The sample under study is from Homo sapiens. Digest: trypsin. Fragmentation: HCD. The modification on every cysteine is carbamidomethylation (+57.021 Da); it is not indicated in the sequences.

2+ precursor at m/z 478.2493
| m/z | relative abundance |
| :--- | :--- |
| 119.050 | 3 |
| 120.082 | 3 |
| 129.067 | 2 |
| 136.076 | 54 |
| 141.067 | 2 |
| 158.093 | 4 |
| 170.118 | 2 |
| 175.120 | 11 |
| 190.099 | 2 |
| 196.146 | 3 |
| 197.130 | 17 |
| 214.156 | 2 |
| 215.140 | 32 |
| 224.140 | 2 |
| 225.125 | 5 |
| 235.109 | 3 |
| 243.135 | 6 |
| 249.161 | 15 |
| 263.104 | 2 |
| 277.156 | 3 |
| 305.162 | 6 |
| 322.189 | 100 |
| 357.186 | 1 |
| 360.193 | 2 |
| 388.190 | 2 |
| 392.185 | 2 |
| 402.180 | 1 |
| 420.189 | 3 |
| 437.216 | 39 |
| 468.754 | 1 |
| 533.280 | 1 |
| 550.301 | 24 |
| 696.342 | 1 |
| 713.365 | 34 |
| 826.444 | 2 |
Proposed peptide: Q(deam)LYIDFR [confident, 99%]
Mods: deamidation on Q1 | Share of listed intensity explained: 89% | Protein match: Transforming growth factor beta-1 proprotein (TGFB1, P01137) | Order not shown by the fragments: none
Labelled peaks:
imm. F	120.082
imm. Y	136.076
y1-NH3	158.093
y1	175.120
a2	215.140
b2-H2O	225.125
DF-CO internal	235.109
b2	243.135
LY-CO internal	249.161
DF internal	263.104
LY internal	277.156
y2-NH3	305.162
y2	322.189
y5^2	357.186
b3-H2O	388.190
YID internal	392.185
y3-NH3	420.189
y3	437.216
y4	550.301
y5-NH3	696.342
y5	713.365
y6	826.444